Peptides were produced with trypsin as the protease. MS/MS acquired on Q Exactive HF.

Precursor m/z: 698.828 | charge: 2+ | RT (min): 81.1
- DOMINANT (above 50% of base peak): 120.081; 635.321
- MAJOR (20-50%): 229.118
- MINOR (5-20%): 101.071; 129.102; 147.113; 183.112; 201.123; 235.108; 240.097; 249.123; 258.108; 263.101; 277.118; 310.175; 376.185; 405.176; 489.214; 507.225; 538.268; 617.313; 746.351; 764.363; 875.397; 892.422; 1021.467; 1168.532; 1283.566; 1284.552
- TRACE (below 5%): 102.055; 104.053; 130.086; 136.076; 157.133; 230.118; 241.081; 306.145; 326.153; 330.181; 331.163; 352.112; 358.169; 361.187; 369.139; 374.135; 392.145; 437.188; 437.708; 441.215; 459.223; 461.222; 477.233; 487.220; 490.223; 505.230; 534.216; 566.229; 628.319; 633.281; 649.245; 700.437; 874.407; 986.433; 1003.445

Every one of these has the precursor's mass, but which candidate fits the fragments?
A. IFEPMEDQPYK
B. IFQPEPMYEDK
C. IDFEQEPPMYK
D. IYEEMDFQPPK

IDFEQEPPMYK, listed as C.

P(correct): 0.99
Peaks accounted for: 101.071 imm(Q); 102.055 imm(E); 104.053 imm(M); 120.081 imm(F); 129.102 y1-18; 130.086 y1-17; 136.076 imm(Y); 147.113 y1; 201.123 a2; 229.118 b2; 235.108 int DF-28; 240.097 int EQ-18; 249.123 int FE-28; 258.108 int EQ; 263.101 int DF; 277.118 int FE; 310.175 y2; 326.153 int PPM; 374.135 int DFE-18; 376.185 b3; 392.145 int DFE; 405.176 int FEQ; 437.708 y7-18(2+); 441.215 y3; 477.233 a4; 487.220 b4-18; 489.214 int PPMY; 505.230 b4; 534.216 int FEQE; 538.268 y4; 633.281 b5; 635.321 y5; 746.351 y6-18; 764.363 y6; 874.407 y7-18; 875.397 y7-17; 892.422 y7; 1003.445 y8-18; 1021.467 y8; 1168.532 y9; 1283.566 y10